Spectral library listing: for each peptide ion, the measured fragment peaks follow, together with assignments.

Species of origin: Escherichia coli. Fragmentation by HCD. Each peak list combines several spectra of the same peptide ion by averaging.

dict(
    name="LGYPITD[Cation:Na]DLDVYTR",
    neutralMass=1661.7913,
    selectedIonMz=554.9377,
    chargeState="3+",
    peaks=[(120.081,347),(136.076,1000,"immonium Y"),(143.118,65,"a(2)+"),(146.060,293),(166.087,71),(169.097,66),(171.113,116,"b(2)+"),(175.119,229,"y(1)+"),(183.149,234,"int. PI-CO"),(185.165,76),(197.129,59),(199.181,186),(205.097,56),(211.145,91,"int. PI"),(213.160,55),(227.176,123),(242.150,73),(249.124,98),(272.173,71),(302.503,56),(311.173,68),(318.181,52),(341.218,85),(342.220,98),(439.231,97,"y(3)+"),(443.880,54,"y(11)+++"),(450.713,54),(503.228,229),(538.302,213,"y(4)+"),(560.252,88,"y(9)++"),(616.792,111,"y(10)++"),(653.325,71,"y(5)+"),(665.320,842,"y(11)++"),(746.854,130,"y(12)++"),(766.411,102,"y(6)+"),(775.361,369,"y(13)++"),(792.341,93),(832.408,70),(881.446,62,"y(7)+"),(1012.439,70)]
)
Confidence: almost certain, 99%